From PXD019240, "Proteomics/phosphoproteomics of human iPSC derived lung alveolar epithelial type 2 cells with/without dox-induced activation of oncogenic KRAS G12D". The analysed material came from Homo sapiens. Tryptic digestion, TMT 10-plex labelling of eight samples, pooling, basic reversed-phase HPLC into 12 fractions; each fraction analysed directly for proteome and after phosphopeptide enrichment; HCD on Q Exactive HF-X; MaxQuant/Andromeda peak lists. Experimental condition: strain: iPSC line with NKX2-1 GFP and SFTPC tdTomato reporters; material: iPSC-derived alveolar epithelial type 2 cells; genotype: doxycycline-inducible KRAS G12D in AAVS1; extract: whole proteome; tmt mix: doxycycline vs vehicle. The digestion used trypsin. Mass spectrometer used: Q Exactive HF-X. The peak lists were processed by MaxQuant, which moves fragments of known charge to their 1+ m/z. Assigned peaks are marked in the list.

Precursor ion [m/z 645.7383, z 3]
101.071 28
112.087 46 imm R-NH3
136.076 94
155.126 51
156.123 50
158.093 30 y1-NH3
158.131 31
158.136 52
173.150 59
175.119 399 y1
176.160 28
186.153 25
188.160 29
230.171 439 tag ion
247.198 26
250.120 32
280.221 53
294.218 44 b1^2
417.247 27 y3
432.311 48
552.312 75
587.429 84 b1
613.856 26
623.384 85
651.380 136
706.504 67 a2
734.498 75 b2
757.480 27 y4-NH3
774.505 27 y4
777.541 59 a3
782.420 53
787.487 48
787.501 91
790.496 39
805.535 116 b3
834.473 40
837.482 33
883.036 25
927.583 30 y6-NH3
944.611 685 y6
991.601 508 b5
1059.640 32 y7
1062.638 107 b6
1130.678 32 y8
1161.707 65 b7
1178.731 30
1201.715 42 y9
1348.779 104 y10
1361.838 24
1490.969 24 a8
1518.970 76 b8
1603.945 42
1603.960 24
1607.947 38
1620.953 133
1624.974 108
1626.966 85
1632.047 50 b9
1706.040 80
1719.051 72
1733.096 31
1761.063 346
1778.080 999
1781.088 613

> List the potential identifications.
- [+229.1629]-K[+229.1629]FAADAVK[+229.1629]LER (near certain, 99%)